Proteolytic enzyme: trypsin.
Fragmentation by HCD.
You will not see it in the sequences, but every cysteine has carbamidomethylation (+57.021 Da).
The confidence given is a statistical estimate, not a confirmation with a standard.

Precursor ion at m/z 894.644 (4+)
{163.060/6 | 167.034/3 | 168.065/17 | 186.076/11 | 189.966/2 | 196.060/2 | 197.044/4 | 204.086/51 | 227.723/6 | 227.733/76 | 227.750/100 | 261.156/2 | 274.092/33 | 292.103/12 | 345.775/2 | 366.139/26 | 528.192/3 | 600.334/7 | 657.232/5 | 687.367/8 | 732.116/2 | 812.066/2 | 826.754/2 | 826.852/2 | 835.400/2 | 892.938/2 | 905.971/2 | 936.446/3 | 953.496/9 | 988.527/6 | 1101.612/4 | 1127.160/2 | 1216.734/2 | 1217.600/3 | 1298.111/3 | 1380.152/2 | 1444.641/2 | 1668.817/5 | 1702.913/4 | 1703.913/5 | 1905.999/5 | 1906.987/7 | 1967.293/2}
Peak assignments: {"168.065": "oxonium HexNAc-2H2O", "186.076": "oxonium HexNAc-H2O", "204.086": "oxonium HexNAc", "261.156": "y(3)+", "274.092": "oxonium NeuAc-H2O", "292.103": "oxonium NeuAc", "366.139": "oxonium HexHexNAc", "528.192": "oxonium Hex2HexNAc", "600.334": "y(6)+", "657.232": "oxonium HexHexNAcNeuAc", "687.367": "y(7)+", "953.496": "Y1++", "988.527": "y(10)+", "1101.612": "y(11)+", "1298.111": "Y5++", "1702.913": "Y0+", "1703.913": "Y0+ isotope"}
Candidate sequences:
1) N(+1872.65)CTLLLSTLSPELGGK, probability 90%
PTMs: an N-glycan of composition HexNAc3Hex6NeuAc1 on N1
Chemical formula: C144H243N23O78S
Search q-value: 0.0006
Observed mass: 3574.547 Da